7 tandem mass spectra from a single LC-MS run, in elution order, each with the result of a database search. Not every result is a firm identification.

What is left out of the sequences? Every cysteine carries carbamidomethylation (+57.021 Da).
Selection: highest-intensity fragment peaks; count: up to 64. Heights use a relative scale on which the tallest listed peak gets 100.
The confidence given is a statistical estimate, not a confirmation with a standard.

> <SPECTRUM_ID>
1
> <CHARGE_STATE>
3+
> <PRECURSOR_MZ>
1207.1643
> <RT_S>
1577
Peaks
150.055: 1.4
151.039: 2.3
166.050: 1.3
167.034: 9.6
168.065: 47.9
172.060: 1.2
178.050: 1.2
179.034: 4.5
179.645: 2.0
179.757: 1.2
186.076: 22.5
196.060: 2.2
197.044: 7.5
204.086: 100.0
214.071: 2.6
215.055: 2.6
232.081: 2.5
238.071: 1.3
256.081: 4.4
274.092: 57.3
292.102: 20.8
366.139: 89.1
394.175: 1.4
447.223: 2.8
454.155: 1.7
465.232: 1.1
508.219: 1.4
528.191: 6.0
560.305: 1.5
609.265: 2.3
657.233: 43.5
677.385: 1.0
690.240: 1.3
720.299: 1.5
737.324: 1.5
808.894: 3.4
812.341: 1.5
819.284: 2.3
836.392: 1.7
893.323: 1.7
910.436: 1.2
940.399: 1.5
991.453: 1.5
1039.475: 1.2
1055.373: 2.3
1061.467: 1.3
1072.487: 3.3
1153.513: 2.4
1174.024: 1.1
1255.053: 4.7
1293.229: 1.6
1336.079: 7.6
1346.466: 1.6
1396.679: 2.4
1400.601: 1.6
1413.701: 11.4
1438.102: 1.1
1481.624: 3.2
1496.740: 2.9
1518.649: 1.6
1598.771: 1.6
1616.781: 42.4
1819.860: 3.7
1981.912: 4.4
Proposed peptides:
1. ITYSIVQTN[+2204.7724]CSK at M+1 (90%)
Neutral mass: 3618.471 Da (M+1 peak)
Residues the ladder does not order: I1-S4, C10-K12
Peak labels: {"394.175": "y3", "508.219": "y4", "609.265": "y5", "737.324": "y6", "836.392": "y7", "465.232": "b4", "677.385": "b6", "720.299": "y6-NH3", "447.223": "b4-H2O", "560.305": "b5-H2O", "168.065": "HexNAc-2H2O", "186.076": "HexNAc-H2O", "204.086": "HexNAc", "274.092": "NeuAc-H2O", "292.102": "NeuAc", "366.139": "HexHexNAc", "528.191": "Hex2HexNAc", "657.233": "HexHexNAcNeuAc", "808.894": "Y1 2+", "910.436": "Y2 2+", "991.453": "Y3 2+", "1072.487": "Y4 2+", "1153.513": "Y5 2+", "1413.701": "Y0", "1616.781": "Y1", "1819.860": "Y2", "1981.912": "Y3"}

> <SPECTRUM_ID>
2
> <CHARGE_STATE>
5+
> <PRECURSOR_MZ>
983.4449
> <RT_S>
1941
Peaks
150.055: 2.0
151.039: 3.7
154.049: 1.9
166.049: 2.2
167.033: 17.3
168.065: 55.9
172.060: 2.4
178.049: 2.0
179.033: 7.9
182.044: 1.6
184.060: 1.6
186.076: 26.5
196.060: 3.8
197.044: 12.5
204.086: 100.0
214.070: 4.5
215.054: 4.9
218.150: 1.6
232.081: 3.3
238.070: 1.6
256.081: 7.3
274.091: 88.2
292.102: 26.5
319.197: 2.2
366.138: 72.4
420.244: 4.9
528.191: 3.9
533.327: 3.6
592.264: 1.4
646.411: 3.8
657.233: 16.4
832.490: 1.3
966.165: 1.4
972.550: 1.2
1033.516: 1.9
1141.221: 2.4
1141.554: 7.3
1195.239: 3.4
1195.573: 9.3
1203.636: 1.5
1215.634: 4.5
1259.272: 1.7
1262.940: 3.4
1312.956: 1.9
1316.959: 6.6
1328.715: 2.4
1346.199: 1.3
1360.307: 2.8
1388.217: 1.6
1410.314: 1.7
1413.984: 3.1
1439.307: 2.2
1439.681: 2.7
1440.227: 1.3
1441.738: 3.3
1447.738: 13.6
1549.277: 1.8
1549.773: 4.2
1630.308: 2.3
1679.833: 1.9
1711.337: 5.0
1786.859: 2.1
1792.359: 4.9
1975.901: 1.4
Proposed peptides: no peptide assigned
Neutral mass: 4912.188 Da

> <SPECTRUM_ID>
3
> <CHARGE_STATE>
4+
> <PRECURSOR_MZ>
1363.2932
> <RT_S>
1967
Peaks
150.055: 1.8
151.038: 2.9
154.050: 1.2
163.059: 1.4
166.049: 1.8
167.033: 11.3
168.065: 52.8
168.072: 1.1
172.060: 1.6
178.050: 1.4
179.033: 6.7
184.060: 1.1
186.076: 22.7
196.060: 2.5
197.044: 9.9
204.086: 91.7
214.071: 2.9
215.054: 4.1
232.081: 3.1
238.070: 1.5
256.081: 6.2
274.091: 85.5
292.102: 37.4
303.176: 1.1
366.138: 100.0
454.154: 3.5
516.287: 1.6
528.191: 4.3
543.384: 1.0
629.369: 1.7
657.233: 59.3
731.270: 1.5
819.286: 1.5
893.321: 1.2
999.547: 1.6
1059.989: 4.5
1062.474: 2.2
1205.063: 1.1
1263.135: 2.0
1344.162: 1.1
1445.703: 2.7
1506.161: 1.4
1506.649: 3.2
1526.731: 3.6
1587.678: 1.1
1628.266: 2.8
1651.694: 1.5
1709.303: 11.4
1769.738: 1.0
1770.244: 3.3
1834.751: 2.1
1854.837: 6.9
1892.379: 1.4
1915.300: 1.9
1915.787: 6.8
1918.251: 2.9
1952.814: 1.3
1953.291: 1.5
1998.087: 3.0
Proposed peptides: none found
Neutral mass: 5449.144 Da

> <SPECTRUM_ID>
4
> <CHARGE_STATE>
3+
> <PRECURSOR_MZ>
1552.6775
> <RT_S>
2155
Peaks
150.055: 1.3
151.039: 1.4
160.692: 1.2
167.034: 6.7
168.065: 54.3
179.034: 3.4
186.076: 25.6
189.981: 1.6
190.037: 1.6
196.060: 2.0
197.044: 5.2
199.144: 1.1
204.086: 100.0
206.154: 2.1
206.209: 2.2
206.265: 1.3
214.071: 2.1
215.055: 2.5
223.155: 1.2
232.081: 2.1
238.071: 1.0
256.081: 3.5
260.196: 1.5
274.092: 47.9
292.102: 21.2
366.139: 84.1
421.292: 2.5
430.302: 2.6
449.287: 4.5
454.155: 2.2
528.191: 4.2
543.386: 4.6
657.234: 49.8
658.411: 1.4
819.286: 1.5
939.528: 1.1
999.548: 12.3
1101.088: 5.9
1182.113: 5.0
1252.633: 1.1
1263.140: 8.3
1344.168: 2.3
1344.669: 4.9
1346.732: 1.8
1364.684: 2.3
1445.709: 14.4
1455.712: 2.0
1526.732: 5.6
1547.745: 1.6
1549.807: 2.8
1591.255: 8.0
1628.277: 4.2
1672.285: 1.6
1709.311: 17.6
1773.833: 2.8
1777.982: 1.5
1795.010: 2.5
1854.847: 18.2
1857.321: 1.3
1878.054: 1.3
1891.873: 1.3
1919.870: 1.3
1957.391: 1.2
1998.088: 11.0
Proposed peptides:
1. VVLHPN[+2861.0001]YSQVDIGLIK (90%)
Neutral mass: 4655.011 Da
Residues the ladder does not order: L3-H4, P5-V10, G13-L14, I15-K16
Peak labels: {"260.196": "y2", "430.302": "y4", "543.386": "y5", "658.411": "y6", "1346.732": "y12", "199.144": "b2", "449.287": "b4", "1252.633": "b11", "421.292": "a4", "168.065": "HexNAc-2H2O", "186.076": "HexNAc-H2O", "204.086": "HexNAc", "274.092": "NeuAc-H2O", "292.102": "NeuAc", "366.139": "HexHexNAc", "528.191": "Hex2HexNAc", "657.234": "HexHexNAcNeuAc", "999.548": "Y1 2+", "1101.088": "Y2 2+", "1182.113": "Y3 2+", "1263.140": "Y4 2+", "1344.168": "Y5 2+", "1795.010": "Y0", "1998.088": "Y1", "1344.669": "Y5 2+ isotope"}

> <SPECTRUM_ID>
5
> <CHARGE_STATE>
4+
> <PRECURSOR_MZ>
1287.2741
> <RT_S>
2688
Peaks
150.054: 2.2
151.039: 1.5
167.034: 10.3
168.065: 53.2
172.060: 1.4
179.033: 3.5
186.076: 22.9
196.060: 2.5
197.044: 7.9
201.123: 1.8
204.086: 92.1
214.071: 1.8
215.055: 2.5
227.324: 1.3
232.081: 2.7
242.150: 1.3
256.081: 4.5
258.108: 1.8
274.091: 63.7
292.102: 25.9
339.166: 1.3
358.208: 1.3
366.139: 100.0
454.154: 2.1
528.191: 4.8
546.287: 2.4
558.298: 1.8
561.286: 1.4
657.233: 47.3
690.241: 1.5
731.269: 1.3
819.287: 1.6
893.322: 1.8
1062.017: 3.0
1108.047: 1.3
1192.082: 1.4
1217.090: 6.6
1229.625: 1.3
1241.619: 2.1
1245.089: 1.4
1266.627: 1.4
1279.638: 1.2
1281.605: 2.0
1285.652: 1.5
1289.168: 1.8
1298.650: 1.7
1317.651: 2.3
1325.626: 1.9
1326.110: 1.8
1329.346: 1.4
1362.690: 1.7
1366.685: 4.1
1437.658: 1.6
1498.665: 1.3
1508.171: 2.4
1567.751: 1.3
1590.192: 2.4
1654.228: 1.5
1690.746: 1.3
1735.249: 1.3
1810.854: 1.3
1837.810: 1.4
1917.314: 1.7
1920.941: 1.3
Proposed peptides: no confident match
Neutral mass: 5145.067 Da

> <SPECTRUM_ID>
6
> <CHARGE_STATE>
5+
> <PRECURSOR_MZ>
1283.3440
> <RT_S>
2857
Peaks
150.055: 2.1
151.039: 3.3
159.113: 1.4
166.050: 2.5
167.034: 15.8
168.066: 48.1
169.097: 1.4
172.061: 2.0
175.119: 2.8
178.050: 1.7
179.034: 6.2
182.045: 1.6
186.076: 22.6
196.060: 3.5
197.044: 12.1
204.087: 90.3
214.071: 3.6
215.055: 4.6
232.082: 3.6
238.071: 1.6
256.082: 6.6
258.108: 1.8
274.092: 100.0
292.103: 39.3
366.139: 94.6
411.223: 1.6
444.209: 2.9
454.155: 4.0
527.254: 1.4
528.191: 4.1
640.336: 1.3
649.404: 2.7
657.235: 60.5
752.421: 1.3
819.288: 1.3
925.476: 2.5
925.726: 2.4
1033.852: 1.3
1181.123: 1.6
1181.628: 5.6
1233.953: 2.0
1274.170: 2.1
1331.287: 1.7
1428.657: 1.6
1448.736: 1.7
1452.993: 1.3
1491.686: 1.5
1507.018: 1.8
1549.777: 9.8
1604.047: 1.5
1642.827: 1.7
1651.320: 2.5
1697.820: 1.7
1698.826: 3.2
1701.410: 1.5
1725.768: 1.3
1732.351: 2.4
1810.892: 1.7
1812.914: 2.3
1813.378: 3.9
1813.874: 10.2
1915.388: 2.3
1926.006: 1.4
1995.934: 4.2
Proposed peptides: not identified
Neutral mass: 6411.684 Da

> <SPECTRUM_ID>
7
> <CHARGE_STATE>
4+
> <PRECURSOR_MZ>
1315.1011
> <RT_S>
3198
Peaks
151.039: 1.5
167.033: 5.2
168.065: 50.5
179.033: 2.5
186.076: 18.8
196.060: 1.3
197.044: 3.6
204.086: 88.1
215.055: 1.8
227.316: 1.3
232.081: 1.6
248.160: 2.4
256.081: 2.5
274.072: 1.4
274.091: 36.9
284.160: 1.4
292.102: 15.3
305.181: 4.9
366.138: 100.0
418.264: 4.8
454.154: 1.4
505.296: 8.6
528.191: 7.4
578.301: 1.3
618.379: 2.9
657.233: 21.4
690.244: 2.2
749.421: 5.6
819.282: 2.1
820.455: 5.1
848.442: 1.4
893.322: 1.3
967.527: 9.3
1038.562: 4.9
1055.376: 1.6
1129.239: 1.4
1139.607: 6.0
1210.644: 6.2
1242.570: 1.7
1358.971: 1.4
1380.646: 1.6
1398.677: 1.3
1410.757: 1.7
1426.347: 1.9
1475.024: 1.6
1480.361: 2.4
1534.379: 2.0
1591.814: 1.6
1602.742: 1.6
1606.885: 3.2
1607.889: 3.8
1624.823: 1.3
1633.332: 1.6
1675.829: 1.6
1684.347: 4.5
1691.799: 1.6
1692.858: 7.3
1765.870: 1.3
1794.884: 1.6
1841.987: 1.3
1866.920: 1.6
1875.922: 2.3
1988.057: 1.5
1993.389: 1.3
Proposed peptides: unidentified
Neutral mass: 5256.375 Da

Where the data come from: Experimental condition: material: plasma. The digest was prepared with trypsin. Fragmentation = HCD.